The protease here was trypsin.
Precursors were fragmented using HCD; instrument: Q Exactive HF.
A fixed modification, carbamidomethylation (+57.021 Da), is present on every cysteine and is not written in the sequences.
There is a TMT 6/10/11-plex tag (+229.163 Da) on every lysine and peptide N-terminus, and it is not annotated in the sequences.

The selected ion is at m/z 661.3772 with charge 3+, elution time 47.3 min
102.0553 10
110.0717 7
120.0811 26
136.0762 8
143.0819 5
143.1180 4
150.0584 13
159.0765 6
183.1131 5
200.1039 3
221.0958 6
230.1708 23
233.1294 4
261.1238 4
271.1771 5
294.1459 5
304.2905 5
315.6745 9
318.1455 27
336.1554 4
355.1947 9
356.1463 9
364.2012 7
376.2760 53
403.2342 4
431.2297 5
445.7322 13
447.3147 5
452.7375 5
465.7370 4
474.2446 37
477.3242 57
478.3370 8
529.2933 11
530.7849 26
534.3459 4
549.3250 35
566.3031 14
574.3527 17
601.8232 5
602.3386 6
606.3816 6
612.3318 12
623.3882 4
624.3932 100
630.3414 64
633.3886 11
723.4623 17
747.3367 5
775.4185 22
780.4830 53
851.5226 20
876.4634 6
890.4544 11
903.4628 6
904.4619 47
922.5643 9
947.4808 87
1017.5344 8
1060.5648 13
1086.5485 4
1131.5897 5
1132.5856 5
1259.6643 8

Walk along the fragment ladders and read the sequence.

The precursor sits at m/z 661.3772 with charge 3+, so the neutral mass is 1981.110 Da.

y series, read from the C-terminus, beginning at water plus a proton (19.018):
y1 376.2760: +357.2582 = K(+229.16)
y2 477.3242: +101.0482 = T
y3 624.3932: +147.0690 = F
y4 723.4623: +99.0691 = V
y5 780.4830: +57.0207 = G
y6 851.5226: +71.0396 = A
y7 922.5643: +71.0417 = A
From the end of the y ladder to the whole peptide (MH+): 1059.55 = an open gap

We read the b series from the N-terminus, starting from a proton (1.007):
b? 529.2933: +528.2860 = an open gap
b? 630.3414: +101.0481 = T
b? 890.4544: +260.1130 = possibly L/I + M(+15.99), or P + Y (order not shown)
b? 947.4808: +57.0264 = G
b? 1060.5648: +113.0840 = L/I
b? 1259.6643: +199.0995 = possibly A + Q (order not shown)

From these steps alone: [gap 528.2860]T[gap 260.1130]GLAAGVFTK. Each L may be isoleucine.

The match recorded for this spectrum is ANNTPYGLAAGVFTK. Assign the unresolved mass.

- [TMT6plex]-ANN: calculated 528.286, observed 528.2860
- PY: calculated 260.116, observed 260.1130
Whole peptide: calculated 1981.104 Da, measured 1981.110.

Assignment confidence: 0.99
Peak annotations: 624.39 = y3; 947.48 = b7; 630.34 = b4; 477.32 = y2; 376.28 = y1; 780.48 = y5; 318.15 = internal PYG; 120.08 = imm. F; 230.17 = intact tag; 851.52 = y6; 723.46 = y4; 1060.56 = b8; 612.33 = b4-H2O; 529.29 = b3; 890.45 = b6; 922.56 = y7; 1259.66 = b11; 136.08 = imm. Y; 606.38 = y3-H2O; 431.23 = internal PYGL; 143.08 = internal AA; 261.12 = internal PY; 233.13 = internal PY-CO; 200.10 = internal AAG